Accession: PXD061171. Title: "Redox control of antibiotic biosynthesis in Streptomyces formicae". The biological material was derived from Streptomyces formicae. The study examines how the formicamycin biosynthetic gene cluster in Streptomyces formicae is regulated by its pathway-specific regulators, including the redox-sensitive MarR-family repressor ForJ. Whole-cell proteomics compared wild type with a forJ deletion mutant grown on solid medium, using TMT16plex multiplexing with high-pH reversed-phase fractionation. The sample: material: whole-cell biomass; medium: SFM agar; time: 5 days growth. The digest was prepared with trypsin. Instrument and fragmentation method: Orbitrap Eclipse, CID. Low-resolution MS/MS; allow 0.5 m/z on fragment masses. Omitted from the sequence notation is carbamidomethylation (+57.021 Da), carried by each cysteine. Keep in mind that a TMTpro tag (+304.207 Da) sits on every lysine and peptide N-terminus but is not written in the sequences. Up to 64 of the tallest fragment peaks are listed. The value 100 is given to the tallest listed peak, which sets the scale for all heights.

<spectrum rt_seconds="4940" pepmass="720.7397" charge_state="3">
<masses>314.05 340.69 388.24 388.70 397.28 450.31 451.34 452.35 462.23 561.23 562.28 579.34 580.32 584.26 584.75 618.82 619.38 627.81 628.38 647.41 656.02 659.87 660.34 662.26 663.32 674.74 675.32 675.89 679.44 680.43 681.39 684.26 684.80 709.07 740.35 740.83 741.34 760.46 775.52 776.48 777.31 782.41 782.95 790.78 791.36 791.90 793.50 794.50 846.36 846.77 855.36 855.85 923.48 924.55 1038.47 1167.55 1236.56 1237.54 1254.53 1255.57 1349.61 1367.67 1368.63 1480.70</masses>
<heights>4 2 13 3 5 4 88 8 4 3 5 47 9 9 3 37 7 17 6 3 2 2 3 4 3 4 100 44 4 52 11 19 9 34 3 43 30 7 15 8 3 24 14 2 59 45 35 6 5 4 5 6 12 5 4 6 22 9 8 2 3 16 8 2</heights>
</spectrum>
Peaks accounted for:
y1 451.34
y2 579.34
y3 680.43
y3^2 340.69
y4 793.50
y4^2 397.28
b3 647.41
b4 760.46
b5 923.48
b6 1038.47
b7 1167.55
b7^2 584.26
b8 1254.53
b8^2 627.81
b9 1367.67
b9^2 684.26
b10 1480.70
b10^2 740.83
b11^2 791.36
b12^2 855.36
y4-H2O 775.52
b8-H2O 1236.56
b9-H2O^2 675.32
b11-H2O^2 782.41
y1 13C 452.35
y2 13C 580.32
y3 13C 681.39
y4 13C 794.50
b5 13C 924.55
b8-H2O 13C 1237.54
b8 13C 1255.57
b9 13C 1368.63
Peptide: VQDLYDESILTQK [very strong]
PTMs: only the fixed ones
Elemental formula: C84[13C]14H160N18[15N]4O31
Matched intensity: 67%
Bond coverage: 10 of 12
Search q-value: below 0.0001
Protein: Adenylosuccinate synthetase (purA, A0A291QCP7)
Position in protein: 147-159
Precursor neutral mass: 2159.197 Da